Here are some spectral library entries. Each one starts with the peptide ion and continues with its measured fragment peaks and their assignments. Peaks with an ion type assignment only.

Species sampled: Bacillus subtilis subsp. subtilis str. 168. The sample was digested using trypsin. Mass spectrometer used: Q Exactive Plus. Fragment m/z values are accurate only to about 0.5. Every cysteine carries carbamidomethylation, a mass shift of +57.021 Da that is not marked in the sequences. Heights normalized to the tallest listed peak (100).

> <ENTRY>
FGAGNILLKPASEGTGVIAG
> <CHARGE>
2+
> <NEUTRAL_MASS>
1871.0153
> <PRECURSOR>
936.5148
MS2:
543.26 = 21 b6-NH3 | 560.46 = 13 b6 |
656.31 = 30 b7-NH3 | 673.48 = 16 b7 |
769.41 = 100 b8-NH3 | 770.35 = 36 b8-NH3 iso1 |
786.37 = 64 b8 | 806.86 = 46 b17^2 |
899.01 = 59 b19^2 | 958.49 = 17 y11 |
1011.75 = 32 b10 | 1082.47 = 21 b11 |
1086.59 = 68 y12 | 1087.63 = 15 y12 iso1 |
1199.80 = 26 y13 | 1200.73 = 13 y13 iso1 |
1298.67 = 24 b13 | 1299.80 = 13 b13 iso1 |
1312.66 = 30 y14 | 1313.52 = 16 y14 iso1 |
1612.67 = 18 b17 | 1613.81 = 12 b17 iso1
$$$$
Match confidence: 0.99

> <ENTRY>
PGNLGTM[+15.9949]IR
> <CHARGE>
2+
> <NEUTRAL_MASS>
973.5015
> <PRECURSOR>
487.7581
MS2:
154.98 = 3 b2 | 175.13 = 3 y1 |
251.09 = 3 b3-H2O | 269.11 = 34 b3 |
288.40 = 5 y2 | 354.19 = 27 y6^2 or a4 |
365.15 = 10 b4-NH3 | 382.17 = 14 b4 |
383.17 = 4 b4 iso1 | 435.28 = 7 y3 |
536.44 = 13 y4 | 537.34 = 3 y4 iso1 |
575.40 = 10 y5-H2O | 593.33 = 100 y5 |
594.50 = 17 y5 iso1 | 706.45 = 17 y6 |
707.42 = 5 y6 iso1 | 820.55 = 19 y7 |
821.46 = 7 y7 iso1 | 860.48 = 4 y8-NH3 |
877.54 = 17 y8 | 878.52 = 5 y8 iso1
$$$$
Match confidence: 0.99